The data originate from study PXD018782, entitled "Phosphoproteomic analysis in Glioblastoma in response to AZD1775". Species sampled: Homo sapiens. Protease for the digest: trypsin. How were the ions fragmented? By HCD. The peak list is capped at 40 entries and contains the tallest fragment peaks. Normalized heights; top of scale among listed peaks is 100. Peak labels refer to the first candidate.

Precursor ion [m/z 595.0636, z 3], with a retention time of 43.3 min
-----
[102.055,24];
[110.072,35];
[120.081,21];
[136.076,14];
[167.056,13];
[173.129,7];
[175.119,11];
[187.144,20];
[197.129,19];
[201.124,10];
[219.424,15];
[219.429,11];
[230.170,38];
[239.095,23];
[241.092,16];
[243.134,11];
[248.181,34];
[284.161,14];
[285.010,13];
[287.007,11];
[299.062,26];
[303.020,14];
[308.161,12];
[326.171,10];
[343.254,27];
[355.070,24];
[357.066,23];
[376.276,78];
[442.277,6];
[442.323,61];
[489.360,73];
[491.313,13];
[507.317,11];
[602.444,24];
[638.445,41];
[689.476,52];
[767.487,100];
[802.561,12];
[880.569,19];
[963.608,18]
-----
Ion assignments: y1 = 376.276, y2 = 489.360, y3 = 602.444, y4 = 689.476, y5 = 802.561, b1 = 343.254, b2 = 442.323, b4 = 638.445, b5 = 767.487, b6 = 880.569, b7-H2O = 963.608, IS-CO internal = 173.129, VP internal = 197.129, IS internal = 201.124, EI internal = 243.134, PVE-H2O internal = 308.161, PVE internal = 326.171, imm(E) = 102.055, whole tag = 230.170
Ranked matches:
#1 (+229.16)-IVPVEITISLLK(+229.16) 99%
Modified residues: a TMT 6/10/11-plex tag on the N-terminus and a TMT 6/10/11-plex tag on K12
Chemical formula: C79[13C]8H153N15[15N]2O21
Bond coverage: 10 of 11
Protein match: UMP-CMP kinase (CMPK1, P30085)
Location: 62-73
Residues whose order the peaks leave open: P3-V4